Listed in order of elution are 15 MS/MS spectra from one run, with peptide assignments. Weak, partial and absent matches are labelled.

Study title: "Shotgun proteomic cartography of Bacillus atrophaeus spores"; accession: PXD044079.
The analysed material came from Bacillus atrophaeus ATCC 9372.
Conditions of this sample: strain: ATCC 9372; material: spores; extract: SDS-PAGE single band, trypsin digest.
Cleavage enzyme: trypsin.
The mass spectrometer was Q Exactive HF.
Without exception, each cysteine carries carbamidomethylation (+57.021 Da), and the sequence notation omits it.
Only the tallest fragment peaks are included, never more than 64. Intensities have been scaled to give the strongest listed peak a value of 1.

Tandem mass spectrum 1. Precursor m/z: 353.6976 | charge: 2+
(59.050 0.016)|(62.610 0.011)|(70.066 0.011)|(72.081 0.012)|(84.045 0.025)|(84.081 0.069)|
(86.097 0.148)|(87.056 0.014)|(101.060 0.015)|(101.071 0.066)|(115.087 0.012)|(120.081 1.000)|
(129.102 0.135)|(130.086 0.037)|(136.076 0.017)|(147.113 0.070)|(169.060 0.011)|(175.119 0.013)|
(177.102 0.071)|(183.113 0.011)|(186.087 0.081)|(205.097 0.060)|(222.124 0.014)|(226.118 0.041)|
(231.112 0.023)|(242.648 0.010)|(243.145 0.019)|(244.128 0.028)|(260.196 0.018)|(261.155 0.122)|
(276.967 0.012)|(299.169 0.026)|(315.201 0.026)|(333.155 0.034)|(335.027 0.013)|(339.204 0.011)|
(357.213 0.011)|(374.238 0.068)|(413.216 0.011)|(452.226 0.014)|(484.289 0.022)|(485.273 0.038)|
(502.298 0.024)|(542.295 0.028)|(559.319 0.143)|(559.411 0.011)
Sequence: no confident match

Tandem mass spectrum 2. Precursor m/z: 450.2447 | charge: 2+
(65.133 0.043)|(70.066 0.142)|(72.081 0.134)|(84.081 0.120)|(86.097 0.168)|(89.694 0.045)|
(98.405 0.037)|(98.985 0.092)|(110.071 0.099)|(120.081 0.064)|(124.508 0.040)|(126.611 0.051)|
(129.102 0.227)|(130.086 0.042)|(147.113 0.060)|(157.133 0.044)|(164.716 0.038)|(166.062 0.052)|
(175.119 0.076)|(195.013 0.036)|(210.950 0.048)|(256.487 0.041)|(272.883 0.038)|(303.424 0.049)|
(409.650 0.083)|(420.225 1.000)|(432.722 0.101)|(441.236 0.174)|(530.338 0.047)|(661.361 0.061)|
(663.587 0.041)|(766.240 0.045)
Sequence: no reliable match

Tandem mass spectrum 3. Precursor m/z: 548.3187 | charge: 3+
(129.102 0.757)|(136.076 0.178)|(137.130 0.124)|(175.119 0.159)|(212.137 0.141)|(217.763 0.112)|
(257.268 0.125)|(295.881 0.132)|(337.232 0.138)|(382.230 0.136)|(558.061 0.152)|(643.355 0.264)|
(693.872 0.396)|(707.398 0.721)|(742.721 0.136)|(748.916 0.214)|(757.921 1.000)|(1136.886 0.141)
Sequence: KTFESIGRPLPNRK
Confidence in the match: low
Fragment ions:
* 757.921 = y13^2
* 129.102 = y1-H2O
* 707.398 = y12^2
* 748.916 = b13^2
* 212.137 = b2-H2O

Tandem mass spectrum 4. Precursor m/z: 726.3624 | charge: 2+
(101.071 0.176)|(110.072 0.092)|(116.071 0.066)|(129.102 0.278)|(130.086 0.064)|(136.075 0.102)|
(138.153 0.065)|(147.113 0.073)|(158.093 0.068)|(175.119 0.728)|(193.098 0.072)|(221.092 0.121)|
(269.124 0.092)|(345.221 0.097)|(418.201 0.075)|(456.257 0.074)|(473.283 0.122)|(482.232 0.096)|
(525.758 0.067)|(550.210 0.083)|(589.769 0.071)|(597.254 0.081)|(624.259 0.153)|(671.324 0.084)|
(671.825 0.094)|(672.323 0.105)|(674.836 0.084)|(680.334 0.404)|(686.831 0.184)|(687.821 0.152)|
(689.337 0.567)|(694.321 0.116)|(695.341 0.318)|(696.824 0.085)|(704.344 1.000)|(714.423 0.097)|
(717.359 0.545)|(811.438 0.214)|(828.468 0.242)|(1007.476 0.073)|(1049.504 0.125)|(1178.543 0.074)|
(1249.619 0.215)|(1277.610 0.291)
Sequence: none found

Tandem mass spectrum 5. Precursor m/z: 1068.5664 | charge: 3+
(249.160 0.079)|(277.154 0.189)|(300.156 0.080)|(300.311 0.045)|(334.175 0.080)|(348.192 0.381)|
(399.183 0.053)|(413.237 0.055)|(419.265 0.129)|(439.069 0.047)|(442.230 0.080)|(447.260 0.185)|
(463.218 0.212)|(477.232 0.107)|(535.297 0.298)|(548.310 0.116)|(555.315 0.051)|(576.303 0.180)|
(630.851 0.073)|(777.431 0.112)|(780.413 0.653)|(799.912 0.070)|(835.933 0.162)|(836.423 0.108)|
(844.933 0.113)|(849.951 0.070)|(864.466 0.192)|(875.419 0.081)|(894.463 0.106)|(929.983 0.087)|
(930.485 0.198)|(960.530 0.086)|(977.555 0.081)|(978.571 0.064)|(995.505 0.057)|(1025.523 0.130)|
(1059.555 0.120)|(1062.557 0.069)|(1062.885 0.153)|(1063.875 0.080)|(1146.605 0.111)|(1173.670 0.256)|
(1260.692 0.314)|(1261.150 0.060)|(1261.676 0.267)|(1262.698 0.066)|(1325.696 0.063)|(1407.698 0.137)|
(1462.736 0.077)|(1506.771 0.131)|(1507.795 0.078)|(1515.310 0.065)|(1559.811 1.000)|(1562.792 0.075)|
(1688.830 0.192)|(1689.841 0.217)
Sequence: no reliable match
Some peaks fit a peptide that may have been co-isolated: IYAVEPSDSPVLSGGKPGPHK (2+), giving b2 277.154, b3 348.192, b4 447.260, y5 535.297, b5 576.303, y9 864.466, b8 875.419, y10 977.555, y12 1173.670, y16 1559.811

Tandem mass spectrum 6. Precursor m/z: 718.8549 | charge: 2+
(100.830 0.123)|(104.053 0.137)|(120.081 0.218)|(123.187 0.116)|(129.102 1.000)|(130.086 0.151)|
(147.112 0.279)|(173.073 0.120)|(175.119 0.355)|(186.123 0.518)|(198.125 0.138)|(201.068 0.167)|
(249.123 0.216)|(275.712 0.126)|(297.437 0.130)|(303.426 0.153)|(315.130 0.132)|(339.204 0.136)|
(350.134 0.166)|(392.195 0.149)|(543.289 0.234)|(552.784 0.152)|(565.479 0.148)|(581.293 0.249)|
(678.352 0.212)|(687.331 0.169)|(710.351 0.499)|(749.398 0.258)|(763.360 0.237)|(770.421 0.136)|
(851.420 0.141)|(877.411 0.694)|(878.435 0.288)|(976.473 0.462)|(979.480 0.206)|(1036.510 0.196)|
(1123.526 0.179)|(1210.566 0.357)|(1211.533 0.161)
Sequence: unknown

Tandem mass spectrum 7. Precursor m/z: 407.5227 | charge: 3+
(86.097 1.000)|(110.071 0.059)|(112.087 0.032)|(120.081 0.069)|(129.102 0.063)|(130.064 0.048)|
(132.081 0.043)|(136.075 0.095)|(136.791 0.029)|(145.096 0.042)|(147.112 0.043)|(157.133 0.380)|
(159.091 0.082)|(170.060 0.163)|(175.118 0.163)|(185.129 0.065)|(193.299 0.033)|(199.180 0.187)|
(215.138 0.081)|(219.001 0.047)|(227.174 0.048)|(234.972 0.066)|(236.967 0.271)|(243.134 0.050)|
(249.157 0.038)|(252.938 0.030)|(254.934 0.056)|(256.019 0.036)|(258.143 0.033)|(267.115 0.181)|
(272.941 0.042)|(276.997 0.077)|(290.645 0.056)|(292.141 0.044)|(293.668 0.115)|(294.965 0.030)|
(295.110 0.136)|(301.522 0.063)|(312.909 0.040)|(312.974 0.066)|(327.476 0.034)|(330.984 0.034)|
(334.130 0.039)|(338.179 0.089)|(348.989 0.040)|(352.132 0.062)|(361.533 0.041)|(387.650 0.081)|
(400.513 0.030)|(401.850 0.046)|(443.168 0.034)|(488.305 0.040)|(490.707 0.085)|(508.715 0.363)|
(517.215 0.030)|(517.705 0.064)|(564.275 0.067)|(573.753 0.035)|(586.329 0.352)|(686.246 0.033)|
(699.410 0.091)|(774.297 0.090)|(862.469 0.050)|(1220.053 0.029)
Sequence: unidentified

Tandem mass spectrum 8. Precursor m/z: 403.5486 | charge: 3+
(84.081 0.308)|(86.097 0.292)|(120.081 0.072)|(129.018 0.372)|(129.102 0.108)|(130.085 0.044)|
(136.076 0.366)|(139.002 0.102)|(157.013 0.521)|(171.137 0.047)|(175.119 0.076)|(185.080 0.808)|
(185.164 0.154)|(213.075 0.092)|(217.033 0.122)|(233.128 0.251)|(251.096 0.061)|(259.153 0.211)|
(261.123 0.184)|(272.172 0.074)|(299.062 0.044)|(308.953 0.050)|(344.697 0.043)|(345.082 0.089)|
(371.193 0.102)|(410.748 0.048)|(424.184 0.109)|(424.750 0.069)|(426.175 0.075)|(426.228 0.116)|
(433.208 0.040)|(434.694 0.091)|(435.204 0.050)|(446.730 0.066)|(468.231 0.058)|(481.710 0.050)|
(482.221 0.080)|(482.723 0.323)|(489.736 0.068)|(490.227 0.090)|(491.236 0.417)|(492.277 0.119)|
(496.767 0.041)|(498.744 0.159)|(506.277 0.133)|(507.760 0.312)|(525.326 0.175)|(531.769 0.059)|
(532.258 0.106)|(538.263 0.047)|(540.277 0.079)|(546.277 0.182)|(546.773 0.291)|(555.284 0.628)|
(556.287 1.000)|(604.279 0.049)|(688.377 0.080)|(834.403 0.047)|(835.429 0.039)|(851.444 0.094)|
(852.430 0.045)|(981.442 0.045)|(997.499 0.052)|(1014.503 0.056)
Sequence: no peptide assigned

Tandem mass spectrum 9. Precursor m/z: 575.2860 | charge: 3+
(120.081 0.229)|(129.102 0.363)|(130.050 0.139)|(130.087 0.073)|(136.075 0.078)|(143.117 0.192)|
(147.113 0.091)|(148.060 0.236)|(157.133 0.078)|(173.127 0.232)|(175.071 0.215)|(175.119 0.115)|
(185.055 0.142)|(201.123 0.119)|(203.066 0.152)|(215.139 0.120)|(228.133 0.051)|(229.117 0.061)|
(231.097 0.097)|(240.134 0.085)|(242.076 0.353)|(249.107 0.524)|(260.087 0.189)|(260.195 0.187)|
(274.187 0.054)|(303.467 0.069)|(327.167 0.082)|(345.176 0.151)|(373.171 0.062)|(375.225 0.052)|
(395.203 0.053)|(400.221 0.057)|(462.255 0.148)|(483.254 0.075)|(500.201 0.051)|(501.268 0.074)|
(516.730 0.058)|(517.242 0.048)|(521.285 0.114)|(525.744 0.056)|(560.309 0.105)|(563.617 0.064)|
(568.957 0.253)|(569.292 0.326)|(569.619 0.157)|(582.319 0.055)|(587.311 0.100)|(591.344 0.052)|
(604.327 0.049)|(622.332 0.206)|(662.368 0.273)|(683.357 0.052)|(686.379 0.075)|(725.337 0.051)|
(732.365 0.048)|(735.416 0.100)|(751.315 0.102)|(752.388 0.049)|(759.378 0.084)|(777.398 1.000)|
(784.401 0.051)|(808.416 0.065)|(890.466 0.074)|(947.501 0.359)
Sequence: unassigned

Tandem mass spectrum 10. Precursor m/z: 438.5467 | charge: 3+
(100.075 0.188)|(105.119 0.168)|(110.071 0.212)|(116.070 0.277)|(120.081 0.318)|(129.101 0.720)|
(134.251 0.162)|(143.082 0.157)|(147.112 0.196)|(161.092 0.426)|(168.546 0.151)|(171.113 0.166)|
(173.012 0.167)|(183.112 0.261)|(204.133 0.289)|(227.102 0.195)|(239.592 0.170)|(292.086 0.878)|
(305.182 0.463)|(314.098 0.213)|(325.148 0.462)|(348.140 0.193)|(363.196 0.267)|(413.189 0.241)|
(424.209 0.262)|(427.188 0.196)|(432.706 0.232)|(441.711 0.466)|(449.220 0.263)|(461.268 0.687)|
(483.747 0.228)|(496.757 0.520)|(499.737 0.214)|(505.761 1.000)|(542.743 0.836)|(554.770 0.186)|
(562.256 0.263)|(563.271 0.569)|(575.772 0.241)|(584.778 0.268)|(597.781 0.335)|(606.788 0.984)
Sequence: no reliable match

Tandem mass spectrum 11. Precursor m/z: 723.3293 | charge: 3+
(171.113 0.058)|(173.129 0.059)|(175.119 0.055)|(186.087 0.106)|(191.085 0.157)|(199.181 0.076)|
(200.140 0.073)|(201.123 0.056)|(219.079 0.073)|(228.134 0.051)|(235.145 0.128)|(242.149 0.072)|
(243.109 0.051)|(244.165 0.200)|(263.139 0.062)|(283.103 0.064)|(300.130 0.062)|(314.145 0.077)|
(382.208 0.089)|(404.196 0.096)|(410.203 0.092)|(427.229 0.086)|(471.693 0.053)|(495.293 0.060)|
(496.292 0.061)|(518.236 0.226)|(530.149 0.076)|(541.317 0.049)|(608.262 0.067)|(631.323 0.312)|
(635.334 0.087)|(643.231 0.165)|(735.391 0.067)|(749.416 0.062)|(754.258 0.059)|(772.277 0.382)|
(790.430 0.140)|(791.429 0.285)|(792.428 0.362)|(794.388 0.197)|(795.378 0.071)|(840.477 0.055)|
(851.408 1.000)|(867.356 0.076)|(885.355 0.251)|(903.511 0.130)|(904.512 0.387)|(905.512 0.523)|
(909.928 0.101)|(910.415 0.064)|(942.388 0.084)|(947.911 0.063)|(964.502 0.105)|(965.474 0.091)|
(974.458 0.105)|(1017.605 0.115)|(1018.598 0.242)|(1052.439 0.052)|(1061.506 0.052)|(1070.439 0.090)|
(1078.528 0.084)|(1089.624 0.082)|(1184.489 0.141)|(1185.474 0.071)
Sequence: unknown

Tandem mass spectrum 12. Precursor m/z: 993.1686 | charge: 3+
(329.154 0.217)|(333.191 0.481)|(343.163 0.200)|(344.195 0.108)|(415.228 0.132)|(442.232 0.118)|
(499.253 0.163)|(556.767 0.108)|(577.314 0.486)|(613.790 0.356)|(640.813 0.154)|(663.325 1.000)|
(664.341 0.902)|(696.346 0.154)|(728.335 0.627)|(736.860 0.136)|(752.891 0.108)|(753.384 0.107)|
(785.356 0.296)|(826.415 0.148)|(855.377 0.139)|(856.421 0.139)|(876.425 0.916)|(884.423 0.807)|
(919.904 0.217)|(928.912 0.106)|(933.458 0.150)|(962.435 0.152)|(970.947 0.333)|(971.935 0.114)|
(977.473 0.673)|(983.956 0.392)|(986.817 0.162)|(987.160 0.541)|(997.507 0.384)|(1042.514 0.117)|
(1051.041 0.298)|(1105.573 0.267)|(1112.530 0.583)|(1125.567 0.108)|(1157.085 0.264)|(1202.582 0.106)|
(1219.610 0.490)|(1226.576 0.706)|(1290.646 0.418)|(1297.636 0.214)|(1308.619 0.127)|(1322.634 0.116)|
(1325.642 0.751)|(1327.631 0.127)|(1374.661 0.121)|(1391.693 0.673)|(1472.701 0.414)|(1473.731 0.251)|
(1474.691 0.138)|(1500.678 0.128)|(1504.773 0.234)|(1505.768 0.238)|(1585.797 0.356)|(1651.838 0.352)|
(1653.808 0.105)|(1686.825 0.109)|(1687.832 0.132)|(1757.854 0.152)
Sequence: unidentified

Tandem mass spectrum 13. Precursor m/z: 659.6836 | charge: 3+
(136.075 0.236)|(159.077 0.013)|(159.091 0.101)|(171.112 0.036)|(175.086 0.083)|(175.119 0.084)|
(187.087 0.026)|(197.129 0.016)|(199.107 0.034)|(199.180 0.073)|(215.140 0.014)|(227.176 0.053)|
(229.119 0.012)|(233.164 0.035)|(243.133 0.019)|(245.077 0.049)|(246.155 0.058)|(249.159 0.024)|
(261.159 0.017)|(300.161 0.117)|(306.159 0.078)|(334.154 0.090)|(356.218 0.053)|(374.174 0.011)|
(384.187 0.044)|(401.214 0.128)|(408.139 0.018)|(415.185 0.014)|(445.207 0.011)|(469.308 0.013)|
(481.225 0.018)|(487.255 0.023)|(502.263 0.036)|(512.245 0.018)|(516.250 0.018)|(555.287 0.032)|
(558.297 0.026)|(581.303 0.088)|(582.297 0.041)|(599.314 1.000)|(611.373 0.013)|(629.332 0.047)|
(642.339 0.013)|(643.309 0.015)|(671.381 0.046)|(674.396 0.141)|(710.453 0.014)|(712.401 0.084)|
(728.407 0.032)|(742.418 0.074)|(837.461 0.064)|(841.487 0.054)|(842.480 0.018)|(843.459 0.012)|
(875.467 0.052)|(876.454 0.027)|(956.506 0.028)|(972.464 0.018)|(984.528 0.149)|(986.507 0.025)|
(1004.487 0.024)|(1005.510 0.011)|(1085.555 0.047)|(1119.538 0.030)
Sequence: unassigned

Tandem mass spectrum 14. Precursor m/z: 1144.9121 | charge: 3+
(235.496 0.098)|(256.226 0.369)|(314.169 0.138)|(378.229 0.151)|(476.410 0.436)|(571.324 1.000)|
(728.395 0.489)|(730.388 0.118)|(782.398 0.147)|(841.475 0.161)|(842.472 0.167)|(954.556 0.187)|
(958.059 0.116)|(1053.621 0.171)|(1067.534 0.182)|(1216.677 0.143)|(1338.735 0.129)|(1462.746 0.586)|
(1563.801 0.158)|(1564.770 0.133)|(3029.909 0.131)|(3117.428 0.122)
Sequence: none found

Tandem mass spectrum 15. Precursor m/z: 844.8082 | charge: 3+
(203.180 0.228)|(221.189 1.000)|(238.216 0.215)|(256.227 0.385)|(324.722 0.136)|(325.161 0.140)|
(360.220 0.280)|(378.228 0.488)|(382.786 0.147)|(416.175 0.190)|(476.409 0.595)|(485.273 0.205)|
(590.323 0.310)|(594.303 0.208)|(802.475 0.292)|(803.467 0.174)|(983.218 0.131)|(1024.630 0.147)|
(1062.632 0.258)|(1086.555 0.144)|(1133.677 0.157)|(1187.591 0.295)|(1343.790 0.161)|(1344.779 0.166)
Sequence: unidentified